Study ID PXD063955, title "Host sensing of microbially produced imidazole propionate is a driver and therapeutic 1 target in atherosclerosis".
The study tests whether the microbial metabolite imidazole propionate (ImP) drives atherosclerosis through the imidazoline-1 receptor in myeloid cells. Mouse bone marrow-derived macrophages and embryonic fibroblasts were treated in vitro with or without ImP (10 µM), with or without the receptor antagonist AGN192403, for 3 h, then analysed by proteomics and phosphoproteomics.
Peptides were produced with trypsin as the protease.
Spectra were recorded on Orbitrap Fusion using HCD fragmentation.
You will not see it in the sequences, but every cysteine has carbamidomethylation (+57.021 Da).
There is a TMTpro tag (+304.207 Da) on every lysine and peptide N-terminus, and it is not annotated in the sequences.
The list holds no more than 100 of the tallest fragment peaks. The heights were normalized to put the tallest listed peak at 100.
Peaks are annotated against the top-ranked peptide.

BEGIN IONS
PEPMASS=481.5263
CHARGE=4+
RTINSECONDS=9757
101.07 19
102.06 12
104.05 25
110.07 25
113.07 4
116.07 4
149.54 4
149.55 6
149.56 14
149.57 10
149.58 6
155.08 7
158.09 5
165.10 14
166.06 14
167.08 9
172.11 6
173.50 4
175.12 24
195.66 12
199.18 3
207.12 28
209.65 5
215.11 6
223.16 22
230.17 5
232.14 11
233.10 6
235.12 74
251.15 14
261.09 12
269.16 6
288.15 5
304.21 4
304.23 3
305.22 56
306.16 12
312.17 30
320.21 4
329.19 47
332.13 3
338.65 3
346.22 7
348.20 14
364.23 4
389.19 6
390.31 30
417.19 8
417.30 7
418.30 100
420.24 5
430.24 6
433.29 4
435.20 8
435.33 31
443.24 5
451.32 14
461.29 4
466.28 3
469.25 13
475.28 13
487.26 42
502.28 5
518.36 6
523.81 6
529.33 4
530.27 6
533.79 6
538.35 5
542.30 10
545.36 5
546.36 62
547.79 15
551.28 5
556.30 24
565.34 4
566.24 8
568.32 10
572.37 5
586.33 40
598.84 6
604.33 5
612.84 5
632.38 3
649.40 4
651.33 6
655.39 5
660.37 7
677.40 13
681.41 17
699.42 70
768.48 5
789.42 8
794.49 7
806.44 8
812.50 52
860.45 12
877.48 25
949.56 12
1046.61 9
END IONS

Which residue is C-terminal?
Residue: arginine (R).

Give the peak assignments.
175.12: y1, 232.14: y2, 329.19: y3, 165.10: y3^2, 430.24: y4, 487.26: y5, 586.33: y6, 699.42: y7, 812.50: y8, 949.56: y9, 475.28: y9^2, 1046.61: y10, 523.81: y10^2, 418.30: b1, 546.36: b2, 677.40: b3, 806.44: b4, 877.48: b5, 556.30: b7^2, 612.84: b8^2, 158.09: y1-NH3, 215.11: y2-NH3, 312.17: y3-NH3, 469.25: y5-H2O, 568.32: y6-H2O, 681.41: y7-H2O, 794.49: y8-H2O, 466.28: y9-H2O^2, 529.33: b2-NH3, 660.37: b3-NH3, 789.42: b4-NH3, 860.45: b5-NH3, 547.79: b7-NH3^2, 604.33: b8-NH3^2, 390.31: a1, 518.36: a2, 649.40: a3, 155.08: int. PG, 207.12: int. PH-CO, 223.16: int. HI-CO, 233.10: int. ME-CO, 235.12: int. PH, 251.15: int. HI, 261.09: int. ME, 306.16: int. APH, 332.13: int. MEA, 348.20: int. PHI, 364.23: int. HII, 435.20: int. EAPH, 461.29: int. PHII, 101.07: Imm-Q, 102.06: Imm-E, 104.05: Imm-M, 110.07: Imm-H, 305.22: whole tag

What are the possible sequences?
LQMEAPHIIVGTPGR
Estimated probability: 99%
Close rivals: nothing close

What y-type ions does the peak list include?
y1, y2, y3, y4, y5, y6, y7, y8, y9 and y10.

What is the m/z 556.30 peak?
The ion b7^2 gives the peak at m/z 556.30; it corresponds to the first 7 residues (LQMEAPH), charge 2+.